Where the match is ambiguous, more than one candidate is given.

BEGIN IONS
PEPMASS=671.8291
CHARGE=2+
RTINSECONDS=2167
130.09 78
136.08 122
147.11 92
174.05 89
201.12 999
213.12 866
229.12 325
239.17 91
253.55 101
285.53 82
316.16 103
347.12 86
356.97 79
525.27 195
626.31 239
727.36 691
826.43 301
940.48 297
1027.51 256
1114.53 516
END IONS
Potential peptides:
- DLSSNVTTGSYAK - 99%
PTMs: none; Chemical formula: C56H91N15O23; Intensity explained: 75%; Bonds covered: 8 of 12; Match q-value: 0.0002; Source protein: glucan 1,4-alpha-glucosidase (AO090003000321, Q2ULP9); Protein positions: 380-392; Species: Aspergillus oryzae; Observed mass: 1341.644 Da; Residues the ladder does not order: D1-L2, G9-A12
Fragment assignments:
| m/z | ion |
|---|---|
| 130.09 | y1-NH3 |
| 136.08 | Imm-Y |
| 147.11 | y1 |
| 201.12 | a2 |
| 229.12 | b2 |
| 316.16 | b3 |
| 525.27 | y5 |
| 626.31 | y6 |
| 727.36 | y7 |
| 826.43 | y8 |
| 940.48 | y9 |
| 1027.51 | y10 |
| 1114.53 | y11 |

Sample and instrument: The study covers Lathyrus oleraceus and Aspergillus oryzae RIB40. Recorded for this sample: material: aqueous extract of colonized pea; time: 7 days; medium: whole yellow pea (solid-state fermentation). The peptides result from digestion with trypsin. These spectra were measured on Orbitrap Exploris 480.